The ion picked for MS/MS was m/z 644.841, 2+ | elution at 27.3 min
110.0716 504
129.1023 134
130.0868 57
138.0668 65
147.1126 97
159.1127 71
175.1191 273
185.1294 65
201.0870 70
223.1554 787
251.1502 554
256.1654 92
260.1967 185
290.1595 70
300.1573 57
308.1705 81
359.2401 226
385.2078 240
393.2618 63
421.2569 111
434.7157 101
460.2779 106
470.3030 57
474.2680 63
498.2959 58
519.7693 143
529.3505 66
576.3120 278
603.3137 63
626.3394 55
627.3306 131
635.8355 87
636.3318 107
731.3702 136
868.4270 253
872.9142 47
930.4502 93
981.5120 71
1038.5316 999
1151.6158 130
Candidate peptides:
  HIGLHQEDIAR | confident
Modified residues: none | Formula: C55H89N19O17 | Theoretical neutral mass: 1287.6684 Da | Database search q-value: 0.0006 | Observed mass: 1287.667 Da | Termini: one end was not made by the enzyme
Annotated peaks: 110.0716 immonium H, 175.1191 y1, 185.1294 internal-IA, 223.1554 a2, 251.1502 b2, 290.1595 b3-H2O, 300.1573 internal-DIA, 308.1705 b3, 359.2401 y3, 393.2618 a4, 421.2569 b4, 434.7157 y7++, 474.2680 y4, 519.7693 y9++, 576.3120 y10++, 603.3137 y5, 635.8355 precursor-H2O++, 636.3318 precursor-NH3++, 731.3702 y6, 868.4270 y7, 930.4502 b8, 981.5120 y8, 1038.5316 y9, 1151.6158 y10

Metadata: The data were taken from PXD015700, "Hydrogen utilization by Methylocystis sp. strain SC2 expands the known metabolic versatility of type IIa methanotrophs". The analysed material came from Methylocystis hydrogenophila. Recorded for this sample: strain: SC2; material: cells. Digestion was done with trypsin. Run on Q Exactive.